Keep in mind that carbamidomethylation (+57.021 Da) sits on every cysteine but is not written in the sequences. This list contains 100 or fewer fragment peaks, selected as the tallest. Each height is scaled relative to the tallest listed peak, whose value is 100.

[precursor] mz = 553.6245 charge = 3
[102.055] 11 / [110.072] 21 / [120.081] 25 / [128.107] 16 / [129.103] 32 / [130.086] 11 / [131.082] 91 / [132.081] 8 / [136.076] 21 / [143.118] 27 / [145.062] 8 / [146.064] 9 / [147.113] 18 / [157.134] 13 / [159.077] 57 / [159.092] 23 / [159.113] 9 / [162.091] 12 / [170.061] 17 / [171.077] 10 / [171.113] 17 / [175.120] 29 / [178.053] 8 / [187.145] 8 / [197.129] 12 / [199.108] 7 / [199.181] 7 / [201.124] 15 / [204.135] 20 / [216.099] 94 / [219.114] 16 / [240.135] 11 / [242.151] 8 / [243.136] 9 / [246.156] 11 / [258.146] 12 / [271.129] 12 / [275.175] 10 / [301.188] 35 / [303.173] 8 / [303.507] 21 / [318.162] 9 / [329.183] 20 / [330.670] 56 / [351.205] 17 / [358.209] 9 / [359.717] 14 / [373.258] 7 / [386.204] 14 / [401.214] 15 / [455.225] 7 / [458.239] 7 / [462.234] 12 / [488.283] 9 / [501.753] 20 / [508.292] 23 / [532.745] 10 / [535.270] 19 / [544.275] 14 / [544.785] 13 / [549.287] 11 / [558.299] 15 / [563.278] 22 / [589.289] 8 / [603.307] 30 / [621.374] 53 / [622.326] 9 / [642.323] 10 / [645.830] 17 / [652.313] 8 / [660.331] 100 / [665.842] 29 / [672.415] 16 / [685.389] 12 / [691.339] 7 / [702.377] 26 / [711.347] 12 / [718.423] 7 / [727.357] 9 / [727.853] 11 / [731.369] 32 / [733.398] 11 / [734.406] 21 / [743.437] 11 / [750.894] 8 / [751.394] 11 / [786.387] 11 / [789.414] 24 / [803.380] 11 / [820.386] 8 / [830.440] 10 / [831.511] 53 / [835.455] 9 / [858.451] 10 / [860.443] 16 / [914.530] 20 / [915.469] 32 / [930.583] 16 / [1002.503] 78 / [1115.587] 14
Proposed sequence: SAGLSGAISGGAEHLFGK
Conf.: 0.99
Next best: none in contention
Modifications: none
Error: +5.6 ppm
Bonds covered: 12 of 17
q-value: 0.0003
Residues whose order the peaks leave open: S1-A2, G6-A7, A12-L15
Assignments: 147.113 y1+, 204.135 y2+, 351.205 y3+, 401.214 y7++, 858.451 y8+, 915.469 y9+, 458.239 y9++, 1002.503 y10+, 501.753 y10++, 1115.587 y11+, 558.299 y11++, 622.326 y13++, 665.842 y14++, 750.894 y16++, 159.077 b2+, 216.099 b3+, 329.183 b4+, 544.275 b7+, 129.103 y1-H2O+, 130.086 y1-NH3+, 549.287 y11-H2O++, 455.225 b6-H2O+, 589.289 b14-H2O++, 645.830 b15-H2O++, 131.082 a2+, 301.188 a4+, 240.135 internal-GLS-H2O, 242.151 internal-AGL, 258.146 internal-GLS, 102.055 imm. E, 110.072 imm. H, 120.081 imm. F, 751.394 y16++ M+1

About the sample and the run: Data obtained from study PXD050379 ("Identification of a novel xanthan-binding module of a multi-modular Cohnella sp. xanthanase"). The sample analysed here came from Cohnella sp. Experimental condition: strain: 56 VKM B-36720; genome: JAZDQE000000000; material: culture supernatant (secretome); extract: in-gel tryptic digest. Peptides were generated by digestion with trypsin. Precursors were fragmented using HCD; instrument: Q Exactive HF.